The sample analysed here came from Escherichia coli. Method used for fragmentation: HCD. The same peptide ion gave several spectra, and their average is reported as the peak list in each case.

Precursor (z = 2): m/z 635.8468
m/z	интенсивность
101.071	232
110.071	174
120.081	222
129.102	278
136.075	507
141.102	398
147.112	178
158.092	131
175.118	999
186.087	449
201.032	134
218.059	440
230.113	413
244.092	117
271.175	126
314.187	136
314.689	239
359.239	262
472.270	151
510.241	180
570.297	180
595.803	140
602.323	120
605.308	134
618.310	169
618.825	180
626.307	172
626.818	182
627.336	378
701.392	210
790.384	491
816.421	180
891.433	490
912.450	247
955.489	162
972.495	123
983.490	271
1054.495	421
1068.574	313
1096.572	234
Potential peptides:
  GQLRDVNEAIR: almost certain
Formula: C52H91N19O18 | Calculated monoisotopic mass: 1269.6789 Da | Explained intensity: 44% | Residues whose order the peaks leave open: G1-Q2, L3-R4, N7-E8
Peak identities: 175.118 = y1; 359.239 = y3; 602.323 = y5; 701.392 = y6; 816.421 = y7; 186.087 = b2; 570.297 = b5; 912.450 = b8; 983.490 = b9; 1096.572 = b10; 955.489 = y8-NH3; 1068.574 = y9-NH3; 158.092 = a2; 271.175 = a3; 627.336 = precursor-NH3^2; 244.092 = int NE; 101.071 = immonium Q